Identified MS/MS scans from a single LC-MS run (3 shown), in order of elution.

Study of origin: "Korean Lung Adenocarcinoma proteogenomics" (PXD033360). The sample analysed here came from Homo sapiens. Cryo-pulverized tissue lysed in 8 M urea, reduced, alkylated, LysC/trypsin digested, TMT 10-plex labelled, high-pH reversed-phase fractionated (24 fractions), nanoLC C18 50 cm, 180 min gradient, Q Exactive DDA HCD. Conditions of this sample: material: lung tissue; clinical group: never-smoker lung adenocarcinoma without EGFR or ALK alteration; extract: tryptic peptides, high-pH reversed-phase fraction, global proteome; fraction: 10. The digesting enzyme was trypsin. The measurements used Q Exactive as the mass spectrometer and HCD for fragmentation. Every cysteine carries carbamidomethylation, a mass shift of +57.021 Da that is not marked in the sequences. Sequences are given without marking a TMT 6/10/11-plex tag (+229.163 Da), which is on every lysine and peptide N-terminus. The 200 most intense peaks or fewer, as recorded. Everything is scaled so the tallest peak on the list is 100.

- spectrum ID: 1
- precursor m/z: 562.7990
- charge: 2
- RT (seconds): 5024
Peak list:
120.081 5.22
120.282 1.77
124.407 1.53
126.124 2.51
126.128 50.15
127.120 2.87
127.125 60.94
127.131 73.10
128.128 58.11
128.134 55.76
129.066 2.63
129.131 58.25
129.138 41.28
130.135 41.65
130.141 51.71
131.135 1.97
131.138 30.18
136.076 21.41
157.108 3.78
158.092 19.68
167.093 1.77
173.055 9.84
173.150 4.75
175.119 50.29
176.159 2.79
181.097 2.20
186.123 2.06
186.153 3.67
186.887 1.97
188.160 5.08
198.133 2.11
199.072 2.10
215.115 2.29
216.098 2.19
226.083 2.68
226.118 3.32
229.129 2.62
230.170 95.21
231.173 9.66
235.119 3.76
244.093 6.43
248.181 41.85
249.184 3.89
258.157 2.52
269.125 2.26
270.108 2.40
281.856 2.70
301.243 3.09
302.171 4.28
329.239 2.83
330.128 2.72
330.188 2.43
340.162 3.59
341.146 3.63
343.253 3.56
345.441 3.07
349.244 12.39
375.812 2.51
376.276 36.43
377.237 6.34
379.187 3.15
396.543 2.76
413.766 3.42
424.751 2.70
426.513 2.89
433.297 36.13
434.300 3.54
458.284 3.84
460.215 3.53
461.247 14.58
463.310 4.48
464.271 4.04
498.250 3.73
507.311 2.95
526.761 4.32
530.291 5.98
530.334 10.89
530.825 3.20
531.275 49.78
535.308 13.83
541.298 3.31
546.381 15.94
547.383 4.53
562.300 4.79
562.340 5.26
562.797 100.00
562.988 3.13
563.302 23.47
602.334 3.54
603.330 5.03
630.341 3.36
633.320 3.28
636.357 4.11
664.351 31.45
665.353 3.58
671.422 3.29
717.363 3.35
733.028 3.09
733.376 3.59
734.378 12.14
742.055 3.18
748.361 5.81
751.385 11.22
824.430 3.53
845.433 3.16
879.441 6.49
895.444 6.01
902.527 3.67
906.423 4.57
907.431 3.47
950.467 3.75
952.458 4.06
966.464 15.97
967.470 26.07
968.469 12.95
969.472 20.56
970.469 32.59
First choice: FSAQ[+0.9840]SQAR - high
Formula: C45[13C]4H78N13[15N]O16 | Residues whose order the peaks leave open: none
Explained peaks:
* 562.797 = prec++
* 230.170 = cleaved tag
* 127.131 = reporter
* 127.125 = reporter
* 129.131 = reporter
* 128.128 = reporter
* 128.134 = reporter
* 130.141 = reporter
* 175.119 = y1+
* 126.128 = reporter
* 130.135 = reporter
* 129.138 = reporter
* 664.351 = b4+
* 131.138 = reporter
* 563.302 = prec++ 13C
* 158.092 = y1-NH3+
* 461.247 = y4+
* 535.308 = b3+
* 349.244 = a1+
* 751.385 = b5+
* 231.173 = cleaved tag 13C
* 879.441 = b6+
* 377.237 = b1+
* 748.361 = y7+
* 120.081 = imm F
* 636.357 = a4+
* 464.271 = b2+
* 157.108 = y1-H2O+
* 733.376 = b5-H2O+
* 665.353 = b4+ 13C
* 507.311 = a3+
* 127.120 = reporter
* 229.129 = y2-NH3+
* 126.124 = reporter
* 131.135 = reporter

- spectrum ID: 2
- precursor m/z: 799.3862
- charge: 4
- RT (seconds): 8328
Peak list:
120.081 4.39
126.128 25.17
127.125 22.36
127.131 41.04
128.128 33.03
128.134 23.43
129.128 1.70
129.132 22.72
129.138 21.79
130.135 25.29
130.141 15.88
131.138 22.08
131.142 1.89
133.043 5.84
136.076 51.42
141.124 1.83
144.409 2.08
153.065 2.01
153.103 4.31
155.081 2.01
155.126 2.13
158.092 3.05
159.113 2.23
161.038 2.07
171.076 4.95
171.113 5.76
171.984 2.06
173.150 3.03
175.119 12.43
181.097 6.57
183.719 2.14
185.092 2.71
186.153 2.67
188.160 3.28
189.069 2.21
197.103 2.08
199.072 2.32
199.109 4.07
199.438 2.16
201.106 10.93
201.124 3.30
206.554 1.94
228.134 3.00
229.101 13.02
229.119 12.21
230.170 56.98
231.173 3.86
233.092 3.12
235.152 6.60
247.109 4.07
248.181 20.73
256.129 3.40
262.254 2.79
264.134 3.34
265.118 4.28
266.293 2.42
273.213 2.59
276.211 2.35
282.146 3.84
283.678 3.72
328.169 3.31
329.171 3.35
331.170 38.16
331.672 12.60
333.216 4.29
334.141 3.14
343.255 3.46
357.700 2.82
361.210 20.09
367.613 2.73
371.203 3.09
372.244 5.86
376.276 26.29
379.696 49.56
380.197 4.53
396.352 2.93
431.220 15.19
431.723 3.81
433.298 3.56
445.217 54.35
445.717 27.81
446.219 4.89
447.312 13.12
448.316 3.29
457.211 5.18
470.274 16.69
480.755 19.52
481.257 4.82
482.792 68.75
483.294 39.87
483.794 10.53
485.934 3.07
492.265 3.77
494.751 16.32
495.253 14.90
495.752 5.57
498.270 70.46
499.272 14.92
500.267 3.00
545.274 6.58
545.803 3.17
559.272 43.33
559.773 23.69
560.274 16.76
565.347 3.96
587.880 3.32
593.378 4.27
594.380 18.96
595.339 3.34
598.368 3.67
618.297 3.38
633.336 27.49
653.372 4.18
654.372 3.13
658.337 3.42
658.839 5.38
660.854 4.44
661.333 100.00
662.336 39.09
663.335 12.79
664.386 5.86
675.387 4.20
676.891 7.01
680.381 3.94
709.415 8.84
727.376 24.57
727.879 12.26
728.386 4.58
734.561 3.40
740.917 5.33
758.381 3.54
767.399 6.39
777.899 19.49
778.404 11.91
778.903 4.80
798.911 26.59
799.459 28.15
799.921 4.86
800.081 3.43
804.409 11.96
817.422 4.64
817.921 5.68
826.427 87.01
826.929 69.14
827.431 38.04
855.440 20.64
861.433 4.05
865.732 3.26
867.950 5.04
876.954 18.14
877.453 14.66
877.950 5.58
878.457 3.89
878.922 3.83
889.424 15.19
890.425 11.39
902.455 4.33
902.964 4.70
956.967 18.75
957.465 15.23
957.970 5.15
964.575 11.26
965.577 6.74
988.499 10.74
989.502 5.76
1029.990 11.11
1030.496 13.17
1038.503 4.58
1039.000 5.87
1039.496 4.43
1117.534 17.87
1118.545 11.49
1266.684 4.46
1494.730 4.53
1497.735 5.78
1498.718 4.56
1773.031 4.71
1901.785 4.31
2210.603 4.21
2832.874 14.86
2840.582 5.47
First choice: MHYPMVEYCTPTTSGEDVRDFAK via the M+2 peak - high
Formula: C134[13C]8H216N32[15N]2O43S3 | Residues whose order the peaks leave open: T13-S14, G15-D17, V18-D20
Explained peaks:
* 661.333 = b3+
* 826.427 = y13++
* 498.270 = b2+
* 826.929 = y13++ 13C
* 482.792 = y6++
* 230.170 = cleaved tag
* 445.217 = b5++
* 136.076 = imm Y
* 379.696 = b4++
* 559.272 = b7++
* 127.131 = reporter
* 483.294 = y6++ 13C
* 662.336 = b3+ 13C
* 331.170 = b3++
* 827.431 = y13++ 13C2
* 128.128 = reporter
* 445.717 = b5++ 13C
* 633.336 = y9++
* 376.276 = y1+
* 130.135 = reporter
* 126.128 = reporter
* 727.376 = y11++
* 559.773 = b7++ 13C
* 128.134 = reporter
* 129.132 = reporter
* 127.125 = reporter
* 131.138 = reporter
* 129.138 = reporter
* 361.210 = b1+
* 777.899 = y12++
* 594.380 = y3+
* 956.967 = y15++
* 876.954 = y14++
* 1117.534 = b7+
* 560.274 = b7++ 13C2
* 470.274 = a2+
* 494.751 = b6++
* 130.141 = reporter
* 957.465 = y15++ 13C
* 889.424 = b5+
* 499.272 = b2+ 13C
* 495.253 = b6++ 13C
* 877.453 = y14++ 13C
* 1030.496 = y16-NH3++ 13C
* 447.312 = y2+
* 229.101 = int(PM)
* 663.335 = b3+ 13C2
* 331.672 = b3++ 13C
* 727.879 = y11++ 13C
* 229.119 = int(VE)
* 778.404 = y12++ 13C
* 1118.545 = b7+ 13C
* 890.425 = b5+ 13C
* 964.575 = y6+
* 1029.990 = y16-NH3++
* 201.106 = int(PM-CO)
* 988.499 = b6+
* 483.794 = y6++ 13C2
* 965.577 = y6+ 13C
* 181.097 = int(TP-H2O)
* 1039.000 = y16++ 13C
* 133.043 = imm C(cam)
* 171.113 = int(TP-CO)
* 989.502 = b6+ 13C
* 817.921 = y13-NH3++
* 877.950 = y14++ 13C2
* 495.752 = b6++ 13C2
* 457.211 = int(PMVE)
* 957.970 = y15++ 13C2
* 867.950 = y14-H2O++
* 446.219 = b5++ 13C2
* 778.903 = y12++ 13C2
* 817.422 = y13-H2O++
* 728.386 = y11++ 13C2
* 1038.503 = y16++
* 380.197 = b4++ 13C
* 1039.496 = y16++ 13C2
* 120.081 = imm F
* 333.216 = a1+
* 199.109 = int(TP)
* 861.433 = a5+
* 878.457 = y14++ 13C3
* 231.173 = cleaved tag 13C
* 758.381 = b4+
* 328.169 = int(PMV)
* 201.124 = int(VE-CO)
* 448.316 = y2+ 13C
* 334.141 = int(DFA)
* 371.203 = int(DVR)
* 131.142 = reporter
* 129.128 = reporter

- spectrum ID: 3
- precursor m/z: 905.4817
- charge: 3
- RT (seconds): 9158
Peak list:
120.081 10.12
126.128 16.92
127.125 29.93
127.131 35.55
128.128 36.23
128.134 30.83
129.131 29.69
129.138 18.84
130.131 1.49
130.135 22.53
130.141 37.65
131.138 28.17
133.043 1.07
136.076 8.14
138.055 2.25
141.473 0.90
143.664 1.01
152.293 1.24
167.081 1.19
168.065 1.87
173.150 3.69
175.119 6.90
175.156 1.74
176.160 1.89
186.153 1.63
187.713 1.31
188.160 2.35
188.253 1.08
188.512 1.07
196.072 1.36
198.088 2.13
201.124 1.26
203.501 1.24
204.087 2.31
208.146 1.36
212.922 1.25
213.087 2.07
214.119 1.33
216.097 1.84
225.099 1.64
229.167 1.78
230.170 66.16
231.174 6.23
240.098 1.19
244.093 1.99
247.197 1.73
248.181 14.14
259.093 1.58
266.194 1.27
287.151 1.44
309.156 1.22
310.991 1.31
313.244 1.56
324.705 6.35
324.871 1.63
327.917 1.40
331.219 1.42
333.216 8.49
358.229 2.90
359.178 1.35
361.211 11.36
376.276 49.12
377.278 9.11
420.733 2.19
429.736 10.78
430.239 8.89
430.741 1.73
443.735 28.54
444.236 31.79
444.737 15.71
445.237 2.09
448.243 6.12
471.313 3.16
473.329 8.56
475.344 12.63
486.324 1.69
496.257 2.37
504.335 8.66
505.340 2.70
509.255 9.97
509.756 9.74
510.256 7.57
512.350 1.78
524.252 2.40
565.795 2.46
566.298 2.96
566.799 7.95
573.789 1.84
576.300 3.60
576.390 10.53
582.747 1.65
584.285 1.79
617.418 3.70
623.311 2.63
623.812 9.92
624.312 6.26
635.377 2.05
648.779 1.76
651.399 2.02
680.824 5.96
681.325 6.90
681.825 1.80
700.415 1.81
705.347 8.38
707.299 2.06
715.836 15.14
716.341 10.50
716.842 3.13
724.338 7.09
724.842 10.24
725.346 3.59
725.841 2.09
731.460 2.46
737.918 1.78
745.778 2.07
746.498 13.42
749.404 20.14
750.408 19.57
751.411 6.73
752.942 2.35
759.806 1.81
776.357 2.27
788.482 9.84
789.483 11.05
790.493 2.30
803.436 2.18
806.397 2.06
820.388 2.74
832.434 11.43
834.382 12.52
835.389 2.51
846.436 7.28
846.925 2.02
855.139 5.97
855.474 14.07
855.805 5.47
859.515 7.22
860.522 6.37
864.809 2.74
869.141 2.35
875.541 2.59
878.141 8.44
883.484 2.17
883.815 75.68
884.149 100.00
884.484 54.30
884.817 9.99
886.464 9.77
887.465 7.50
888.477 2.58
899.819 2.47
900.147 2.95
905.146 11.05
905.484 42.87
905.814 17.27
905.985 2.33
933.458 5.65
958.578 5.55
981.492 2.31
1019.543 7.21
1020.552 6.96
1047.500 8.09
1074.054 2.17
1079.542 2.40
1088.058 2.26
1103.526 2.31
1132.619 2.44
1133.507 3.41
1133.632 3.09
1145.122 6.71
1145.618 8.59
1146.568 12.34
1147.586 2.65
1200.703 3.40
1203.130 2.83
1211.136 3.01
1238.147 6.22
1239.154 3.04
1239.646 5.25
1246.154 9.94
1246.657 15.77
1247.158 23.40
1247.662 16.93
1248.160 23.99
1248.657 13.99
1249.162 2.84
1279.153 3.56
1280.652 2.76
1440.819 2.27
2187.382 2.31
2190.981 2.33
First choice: MSQEEVNVFRLEM[+15.9949]EGITVK via the M+1 peak - high
Formula: C112[13C]8H199N27[15N]2O37S2 | Residues whose order the peaks leave open: F9-E12, G15-I16
Explained peaks:
* 884.149 = prec-CH4SO+++ 13C
* 883.815 = prec-CH4SO+++
* 230.170 = cleaved tag
* 884.484 = prec-CH4SO+++ 13C2
* 376.276 = y1+
* 905.484 = prec+++ 13C
* 130.141 = reporter
* 128.128 = reporter
* 127.131 = reporter
* 128.134 = reporter
* 127.125 = reporter
* 129.131 = reporter
* 131.138 = reporter
* 130.135 = reporter
* 129.138 = reporter
* 905.814 = prec+++ 13C2
* 126.128 = reporter
* 746.498 = y5+
* 475.344 = y2+
* 834.382 = b5+
* 1146.568 = b8+
* 361.211 = b1+
* 905.146 = prec+++
* 576.390 = y3+
* 120.081 = imm F
* 884.817 = prec-CH4SO+++ 13C3
* 377.278 = y1+ 13C
* 333.216 = a1+
* 705.347 = b4+
* 1047.500 = b7+
* 846.436 = b12++
* 231.174 = cleaved tag 13C
* 448.243 = b2+
* 933.458 = b6+
* 958.578 = y7-CH4SO+
* 576.300 = b3+
* 1200.703 = y9-CH4SO+
* 875.541 = y6+
* 835.389 = b5+ 13C
* 806.397 = a5+
* 130.131 = reporter